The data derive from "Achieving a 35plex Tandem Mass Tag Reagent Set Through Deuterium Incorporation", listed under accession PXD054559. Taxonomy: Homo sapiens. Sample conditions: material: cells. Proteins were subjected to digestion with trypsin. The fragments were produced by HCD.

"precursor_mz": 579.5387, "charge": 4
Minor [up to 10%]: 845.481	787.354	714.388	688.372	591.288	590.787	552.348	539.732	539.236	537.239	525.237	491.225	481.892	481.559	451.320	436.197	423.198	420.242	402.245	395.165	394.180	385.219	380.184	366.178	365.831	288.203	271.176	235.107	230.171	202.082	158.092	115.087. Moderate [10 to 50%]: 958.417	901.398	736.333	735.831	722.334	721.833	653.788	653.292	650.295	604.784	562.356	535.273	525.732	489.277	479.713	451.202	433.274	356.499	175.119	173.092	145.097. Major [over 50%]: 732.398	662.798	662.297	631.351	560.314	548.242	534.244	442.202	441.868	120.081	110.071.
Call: (+304.21)-DDDHNGHIDFITAASNLR
Posterior probability: 0.99
Modified residues: a TMTpro tag on the N-terminus
Chemical formula: C92[13C]7H152N28[15N]2O34
Precursor mass error: -0.3 ppm
Explained intensity: 80%
Observed mass: 2314.126 Da
Stretches of unproven order: none
Identified fragments:
175.119	y1
288.203	y2
402.245	y3
489.277	y4
560.314	y5
631.351	y6
732.398	y7
845.481	y8
420.242	b1
535.273	b2
650.295	b3
787.354	b4
394.180	b4^2+
901.398	b5
451.202	b5^2+
958.417	b6
479.713	b6^2+
548.242	b7^2+
365.831	b7^3+
604.784	b8^2+
662.297	b9^2+
441.868	b9^3+
735.831	b10^2+
158.092	y1-NH3
271.176	y2-NH3
385.219	y3-NH3
714.388	y7-H2O
539.236	b7-H2O^2+
539.732	b7-NH3^2+
653.292	b9-H2O^2+
653.788	b9-NH3^2+
145.097	int(TA-CO)
173.092	int(TA)
202.082	int(SN)
366.178	int(HID)
423.198	int(GHID)
110.071	H immonium
120.081	F immonium
442.202	b9^3+ iso1
662.798	b9^2+ iso1
736.333	b10^2+ iso1